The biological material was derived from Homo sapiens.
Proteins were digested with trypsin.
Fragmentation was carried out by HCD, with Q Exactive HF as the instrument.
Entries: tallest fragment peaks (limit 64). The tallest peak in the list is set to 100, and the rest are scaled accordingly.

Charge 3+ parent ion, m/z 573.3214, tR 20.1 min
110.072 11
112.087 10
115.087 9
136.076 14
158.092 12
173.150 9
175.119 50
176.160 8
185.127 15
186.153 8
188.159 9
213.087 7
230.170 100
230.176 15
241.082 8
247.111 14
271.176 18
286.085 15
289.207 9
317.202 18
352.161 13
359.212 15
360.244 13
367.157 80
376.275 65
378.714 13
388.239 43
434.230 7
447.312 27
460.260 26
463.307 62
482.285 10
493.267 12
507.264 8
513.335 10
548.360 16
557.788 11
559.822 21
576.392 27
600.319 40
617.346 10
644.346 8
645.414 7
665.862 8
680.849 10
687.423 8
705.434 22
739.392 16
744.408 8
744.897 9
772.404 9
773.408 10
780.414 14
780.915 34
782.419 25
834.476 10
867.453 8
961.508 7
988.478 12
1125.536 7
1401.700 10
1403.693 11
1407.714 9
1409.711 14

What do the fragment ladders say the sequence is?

From precursor m/z 573.3214 and charge 3+, the neutral mass comes to 1716.942 Da.

y-ion ladder, read starting at the C-terminus, from H2O plus a proton (19.018):
y1 376.275: +357.257 = K(+229.16)
y2 463.307: +87.032 = S
y3 576.392: +113.085 = L/I
y4 705.434: +129.042 = E
y5 834.476: +129.042 = E
Spacing between the final y ion and MH+: 883.47 = a gap, left open

b ladder as read from the N-terminus, with a proton (1.007) as the base:
b1 317.202: +316.195 = S with the terminal +229.16
b2 388.239: +71.037 = A
b4 600.319: +212.080 = a gap consistent with D + P

The complement of y 834.476 lies 284.16 from b 600.319: a gap consistent with Q + R

Together the steps give [+229.1629]-SA[gap 212.080][gap 284.16]EELSK[+229.1629], with each open stretch written as its mass. Read L as L or I.

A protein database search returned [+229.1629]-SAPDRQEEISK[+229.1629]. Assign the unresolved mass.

Gap 212.080 -> PD (212.080)
Gap 284.16 -> RQ (284.160)
Its calculated mass is 1716.941 Da, and the precursor gives 1716.942.

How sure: 0.99
Annotated peaks:
112.087: immonium R-17
230.170: intact tag
289.207: a1
317.202: b1
360.244: a2
376.275: y1
378.714: b5^2
388.239: b2
434.230: b6-17^2
463.307: y2
507.264: b7^2
559.822: y7^2
576.392: y3
600.319: b4
665.862: y9^2
687.423: y4-18
705.434: y4
739.392: b5-17
834.476: y5
867.453: b6-17
1125.536: b8-17
Likely also present: [+229.1629]-ETPSQENGPTAK[+229.1629] (3+, m/z 572.98): y2 447.312, b2 460.260, y3 548.360, b4 644.346, y4 645.414, b5 772.404